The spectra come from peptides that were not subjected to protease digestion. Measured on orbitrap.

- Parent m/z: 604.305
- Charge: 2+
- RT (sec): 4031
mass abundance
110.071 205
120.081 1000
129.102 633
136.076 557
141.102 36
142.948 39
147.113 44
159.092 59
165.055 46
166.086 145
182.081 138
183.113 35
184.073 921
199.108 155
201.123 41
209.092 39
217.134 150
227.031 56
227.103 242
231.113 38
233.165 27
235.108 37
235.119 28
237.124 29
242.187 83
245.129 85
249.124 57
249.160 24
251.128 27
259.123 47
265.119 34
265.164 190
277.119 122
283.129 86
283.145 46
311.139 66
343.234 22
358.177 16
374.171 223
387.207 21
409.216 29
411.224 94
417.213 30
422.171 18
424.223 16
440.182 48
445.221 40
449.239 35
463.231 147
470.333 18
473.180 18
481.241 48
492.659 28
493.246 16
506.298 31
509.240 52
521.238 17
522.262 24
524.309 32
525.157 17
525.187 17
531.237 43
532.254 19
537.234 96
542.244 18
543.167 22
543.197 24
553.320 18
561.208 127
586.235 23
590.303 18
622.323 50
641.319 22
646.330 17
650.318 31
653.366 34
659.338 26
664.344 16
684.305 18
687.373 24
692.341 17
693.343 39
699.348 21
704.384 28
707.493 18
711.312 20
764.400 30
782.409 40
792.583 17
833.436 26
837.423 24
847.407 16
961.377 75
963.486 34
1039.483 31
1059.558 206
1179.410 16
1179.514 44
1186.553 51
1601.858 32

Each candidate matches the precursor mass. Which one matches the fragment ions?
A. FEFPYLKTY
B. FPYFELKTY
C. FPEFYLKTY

The answer is C. How many b and y ions does each candidate match? 8 for A, 7 for B and 10 for C.

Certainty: 99%
Interpreted peaks: imm. F (120.08) | imm. Y (136.08) | y1 (182.08) | a2 (217.13) | b2 (245.13) | y2-H2O (265.12) | y2 (283.13) | int(LKT) (343.23) | b3 (374.17) | y3 (411.22) | int(EFY-H2O) (422.17) | int(FYL) (424.22) | int(EFY) (440.18) | a4 (493.25) | y4-H2O (506.30) | b4 (521.24) | y8-NH3++ (522.26) | y4 (524.31) | int(PEFY) (537.23) | int(PEFYL) (650.32) | b5 (684.31) | y5 (687.37) | y7 (963.49)